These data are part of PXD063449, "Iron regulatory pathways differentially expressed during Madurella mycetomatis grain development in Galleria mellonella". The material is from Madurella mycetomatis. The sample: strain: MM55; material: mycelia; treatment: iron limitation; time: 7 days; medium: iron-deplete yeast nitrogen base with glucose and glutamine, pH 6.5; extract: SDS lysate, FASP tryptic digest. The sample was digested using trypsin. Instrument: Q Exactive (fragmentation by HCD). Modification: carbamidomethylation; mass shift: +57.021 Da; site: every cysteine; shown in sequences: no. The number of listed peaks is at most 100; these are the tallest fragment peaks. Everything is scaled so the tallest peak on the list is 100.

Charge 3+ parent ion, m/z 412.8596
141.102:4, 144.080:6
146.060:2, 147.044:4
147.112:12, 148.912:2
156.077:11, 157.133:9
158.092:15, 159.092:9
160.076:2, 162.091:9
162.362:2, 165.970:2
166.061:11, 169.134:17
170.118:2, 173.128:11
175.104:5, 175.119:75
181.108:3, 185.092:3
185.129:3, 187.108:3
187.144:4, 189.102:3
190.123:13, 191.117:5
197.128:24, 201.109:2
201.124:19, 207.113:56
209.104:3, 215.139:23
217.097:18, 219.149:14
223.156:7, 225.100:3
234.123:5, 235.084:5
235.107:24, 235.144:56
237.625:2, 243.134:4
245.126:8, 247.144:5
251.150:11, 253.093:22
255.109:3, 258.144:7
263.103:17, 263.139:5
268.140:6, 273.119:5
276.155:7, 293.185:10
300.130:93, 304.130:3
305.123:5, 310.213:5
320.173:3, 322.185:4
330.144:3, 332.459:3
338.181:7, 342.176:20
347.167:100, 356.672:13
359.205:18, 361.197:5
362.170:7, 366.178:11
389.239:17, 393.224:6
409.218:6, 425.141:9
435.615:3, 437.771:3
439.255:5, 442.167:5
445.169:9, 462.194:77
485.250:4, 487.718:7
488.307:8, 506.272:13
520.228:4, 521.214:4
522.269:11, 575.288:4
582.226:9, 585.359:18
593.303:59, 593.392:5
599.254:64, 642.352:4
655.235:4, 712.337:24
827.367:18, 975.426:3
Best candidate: YVFDIHDGDR
Estimated confidence: secure, 99%
Modifications: none
Matched intensity: 54%
Bond coverage: 7 of 9
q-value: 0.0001
Protein's organism: Madurella mycetomatis
Neutral mass: 1235.557 Da
Assignments: 347.167 is y3, 300.130 is y5^2, 462.194 is y4, 175.119 is y1, 599.254 is y5, 235.144 is a2, 712.337 is y6, 235.107 is internal FD-CO, 253.093 is internal HD, 827.367 is y7, 263.103 is internal FD, 158.092 is y1-NH3, 219.149 is internal VF-CO, 356.672 is y6^2, 366.178 is internal DIH, 251.150 is internal IH, 582.226 is y5-NH3, 445.169 is y4-NH3, 425.141 is internal HDGD, 245.126 is b2-H2O, 362.170 is internal VFD, 223.156 is internal IH-CO, 487.718 is y8^2, 273.119 is y2-NH3, 263.139 is b2, 247.144 is internal VF, 330.144 is y3-NH3, 225.100 is internal HD-CO